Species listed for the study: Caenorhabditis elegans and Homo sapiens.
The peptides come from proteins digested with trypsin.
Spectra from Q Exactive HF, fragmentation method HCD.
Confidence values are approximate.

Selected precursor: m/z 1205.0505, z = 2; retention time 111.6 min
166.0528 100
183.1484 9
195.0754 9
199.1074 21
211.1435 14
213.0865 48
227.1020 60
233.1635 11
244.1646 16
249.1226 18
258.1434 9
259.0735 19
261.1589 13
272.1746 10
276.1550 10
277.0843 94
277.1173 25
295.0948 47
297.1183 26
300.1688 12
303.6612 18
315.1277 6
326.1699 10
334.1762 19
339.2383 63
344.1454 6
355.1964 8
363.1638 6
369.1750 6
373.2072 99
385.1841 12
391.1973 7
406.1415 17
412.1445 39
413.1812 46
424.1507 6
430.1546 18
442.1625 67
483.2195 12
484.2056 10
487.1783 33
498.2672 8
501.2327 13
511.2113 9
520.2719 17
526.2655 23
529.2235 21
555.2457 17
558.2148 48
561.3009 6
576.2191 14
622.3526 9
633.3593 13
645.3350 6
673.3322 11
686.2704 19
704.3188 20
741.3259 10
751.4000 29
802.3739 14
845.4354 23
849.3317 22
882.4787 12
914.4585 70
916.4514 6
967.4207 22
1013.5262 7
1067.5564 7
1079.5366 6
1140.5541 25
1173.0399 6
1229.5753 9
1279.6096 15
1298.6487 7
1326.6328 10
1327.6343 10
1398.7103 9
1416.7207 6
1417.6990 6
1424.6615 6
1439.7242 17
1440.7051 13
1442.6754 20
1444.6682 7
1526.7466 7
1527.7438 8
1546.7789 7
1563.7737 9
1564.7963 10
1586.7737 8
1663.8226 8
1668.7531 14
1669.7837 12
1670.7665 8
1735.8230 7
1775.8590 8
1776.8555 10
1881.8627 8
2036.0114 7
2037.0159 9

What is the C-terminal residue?
That is methionine (M).

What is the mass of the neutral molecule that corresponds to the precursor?
The m/z less the proton mass (1.00728), all multiplied by 2, is 2408.086 Da.

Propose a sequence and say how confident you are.
1. EGQDVPLKPDAEYPEWLFEM[Oxidation] [secure]

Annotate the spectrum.
y1 +M[Oxidation] at 166.0528 | y2 +E at 295.0948 | y3 +F at 442.1625 | y4 +L at 555.2457 | y5 +W at 741.3259 | y7 +PE at 967.4207 | b3 +EGQ at 315.1277 | b4 +D at 430.1546 | b5 +V at 529.2235 | b10 at 1079.5366 | b12 +AE at 1279.6096 | b13 +Y at 1442.6754 | y2-H2O at 277.0843 | y3-H2O at 424.1507 | b3-H2O at 297.1183 | b4-H2O at 412.1445 | b5-H2O at 511.2113 | b13-H2O at 1424.6615 | internal-PLK at 339.2383 | internal-PEW at 413.1812 | internal-PEWL at 526.2655 | internal-PLKPDA at 622.3526 | internal-PEWLF at 673.3322 | internal-PEWLFE at 802.3739

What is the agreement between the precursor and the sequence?
The deviation from the calculated m/z of 1205.0514 is -0.7 ppm.

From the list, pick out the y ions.
y1, y2, y3, y4, y5 and y7.